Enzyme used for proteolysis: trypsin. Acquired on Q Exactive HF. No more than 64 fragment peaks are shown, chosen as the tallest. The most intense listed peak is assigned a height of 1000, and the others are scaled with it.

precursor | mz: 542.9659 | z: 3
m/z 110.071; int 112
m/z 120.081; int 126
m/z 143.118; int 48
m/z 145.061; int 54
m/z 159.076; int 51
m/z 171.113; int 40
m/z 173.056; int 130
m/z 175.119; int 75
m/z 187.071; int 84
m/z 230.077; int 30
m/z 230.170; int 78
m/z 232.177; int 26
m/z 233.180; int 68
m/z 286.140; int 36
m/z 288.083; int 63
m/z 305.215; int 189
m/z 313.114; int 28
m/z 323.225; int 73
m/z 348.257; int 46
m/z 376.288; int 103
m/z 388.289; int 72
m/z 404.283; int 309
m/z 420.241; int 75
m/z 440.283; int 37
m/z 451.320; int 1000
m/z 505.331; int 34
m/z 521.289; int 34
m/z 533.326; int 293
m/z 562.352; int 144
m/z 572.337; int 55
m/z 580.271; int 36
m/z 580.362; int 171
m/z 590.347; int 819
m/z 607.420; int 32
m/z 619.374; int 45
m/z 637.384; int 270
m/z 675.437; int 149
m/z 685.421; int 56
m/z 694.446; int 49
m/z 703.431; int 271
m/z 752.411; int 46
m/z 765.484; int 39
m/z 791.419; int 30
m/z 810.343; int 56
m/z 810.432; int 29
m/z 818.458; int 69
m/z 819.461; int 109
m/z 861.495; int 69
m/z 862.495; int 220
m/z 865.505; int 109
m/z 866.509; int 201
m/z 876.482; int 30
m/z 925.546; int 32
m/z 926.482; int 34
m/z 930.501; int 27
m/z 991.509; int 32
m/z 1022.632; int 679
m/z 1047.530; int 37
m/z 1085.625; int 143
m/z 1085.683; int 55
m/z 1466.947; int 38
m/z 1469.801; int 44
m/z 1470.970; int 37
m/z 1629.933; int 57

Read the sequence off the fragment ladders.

Precursor m/z 542.9659, charge 3+, neutral mass 1625.876 Da.

y ladder as read from the C-terminus, with water plus a proton (19.018) as the base:
y1 451.320: +432.302 = K(+304.21)
y2 580.362: +129.042 = E
y3 637.384: +57.022 = G
y4 752.411: +115.027 = D
From the final y ion to the whole peptide (MH+): 874.47 = a stretch of undetermined residues

Start at 1.007 (a proton) and follow the b series from the N-terminus:
b1 404.283: +403.276 = V with the terminal +304.21
b2 533.326: +129.043 = E
b3 590.347: +57.021 = G
b4 703.431: +113.084 = L/I
b5 818.458: +115.027 = D
b? 1047.530: +229.072 = a gap that fits D + N (order open)
The last b ion falls 561.34 short of MH+ minus water, which corresponds to a gap that fits E + K(+304.21) (order open)

Joining the ladders at b 818.458 and y 752.411: 57.02 = G

The matching peptide is (+304.21)-VEGLDGDGEK(+304.21); 1625.876 Da is its calculated mass. Note that the steps do not separate L from I.

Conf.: 99%
Fragment annotation: 451.32 y(1), 580.36 y(2), 637.38 y(3), 752.41 y(4), 404.28 b(1), 533.33 b(2), 590.35 b(3), 703.43 b(4), 818.46 b(5), 1047.53 b(8), 619.37 y(3)-H2O, 791.42 y(5)-H2O, 572.34 b(3)-H2O, 685.42 b(4)-H2O, 376.29 a(1), 505.33 a(2), 562.35 a(3), 675.44 a(4), 143.12 int GL-CO, 145.06 int DG-CO, 159.08 int EG-CO, 171.11 int GL, 173.06 int DG, 187.07 int EG, 230.08 int GDG, 286.14 int GLD, 288.08 int DGD, 305.22 tag ion